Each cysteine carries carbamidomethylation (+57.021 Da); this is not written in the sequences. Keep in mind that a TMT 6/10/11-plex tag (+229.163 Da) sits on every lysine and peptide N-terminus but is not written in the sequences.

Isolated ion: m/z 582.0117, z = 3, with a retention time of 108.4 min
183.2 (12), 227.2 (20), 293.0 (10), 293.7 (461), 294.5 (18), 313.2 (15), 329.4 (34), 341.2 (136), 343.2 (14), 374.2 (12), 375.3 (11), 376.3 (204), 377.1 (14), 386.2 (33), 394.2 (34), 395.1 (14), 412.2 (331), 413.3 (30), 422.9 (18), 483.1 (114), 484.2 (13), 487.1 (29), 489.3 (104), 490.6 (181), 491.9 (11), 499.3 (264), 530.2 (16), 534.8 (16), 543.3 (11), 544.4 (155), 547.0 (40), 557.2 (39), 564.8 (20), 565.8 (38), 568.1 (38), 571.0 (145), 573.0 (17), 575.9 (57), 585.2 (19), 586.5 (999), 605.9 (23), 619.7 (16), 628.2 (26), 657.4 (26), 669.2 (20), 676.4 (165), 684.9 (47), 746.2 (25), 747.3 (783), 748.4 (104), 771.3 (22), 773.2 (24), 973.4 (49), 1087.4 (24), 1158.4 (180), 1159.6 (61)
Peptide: IFWAPENAPLK
Certainty: 0.99
Calculated mass: 1743.0125 Da
Precursor error: +0.4 ppm
Intensity explained: 73%
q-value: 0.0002
Protein: Cofilin-1 (Cfl1, P18760)
Residues: 102-112
Species: Mus musculus
Neutral mass: 1743.013 Da
Peptide ends: one end was not made by the enzyme
Assignments: y1 +K (376.3) | y2 +L (489.3) | y3 +P (586.5) | y3^2+ (293.7) | y4 +A (657.4) | y4^2+ (329.4) | y5 +N (771.3) | y5^2+ (386.2) | y7^2+ +PE (499.3) | b3 +IFW (676.4) | b4 +A (747.3) | b6 +PE (973.4) | b6^2+ (487.1) | b7 +N (1087.4) | b7^2+ (544.4) | b8 +A (1158.4) | b10^2+ +PL (684.9) | b8-H2O^2+ (571.0) | b4 13C (748.4) | b8 13C (1159.6)

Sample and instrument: The biological material was derived from Mus musculus. Peptides were generated by digestion with trypsin. Fragmentation method: CID. Fragment tolerance: 0.5 m/z.